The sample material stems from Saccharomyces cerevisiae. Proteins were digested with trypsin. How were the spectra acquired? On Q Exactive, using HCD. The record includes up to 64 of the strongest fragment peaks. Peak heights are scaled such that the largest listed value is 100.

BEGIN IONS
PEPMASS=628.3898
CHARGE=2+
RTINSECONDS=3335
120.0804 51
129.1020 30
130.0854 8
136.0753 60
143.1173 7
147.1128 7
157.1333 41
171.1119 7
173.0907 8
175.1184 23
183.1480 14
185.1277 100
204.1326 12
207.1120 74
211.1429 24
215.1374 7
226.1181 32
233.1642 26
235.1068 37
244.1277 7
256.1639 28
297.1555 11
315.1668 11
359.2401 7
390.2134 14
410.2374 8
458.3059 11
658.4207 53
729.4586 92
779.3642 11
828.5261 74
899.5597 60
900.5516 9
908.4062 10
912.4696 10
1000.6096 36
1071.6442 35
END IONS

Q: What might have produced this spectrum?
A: {"IAATAVASLVLAR": 0.99}

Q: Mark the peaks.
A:
143.12 int. AV-CO
157.13 a2
171.11 int. AV
173.09 int. AT
175.12 y1
185.13 b2
226.12 int. AAT-H2O
244.13 int. AAT
256.16 b3
315.17 int. AATA
359.24 y3
410.24 b5-H2O
458.31 y4
658.42 y6
729.46 y7
828.53 y8
899.56 y9
1000.61 y10
1071.64 y11

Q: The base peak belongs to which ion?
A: What appears at m/z 185.1277 is b2, namely the first 2 residues (IA), charge 1+.

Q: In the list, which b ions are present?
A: b2 and b3.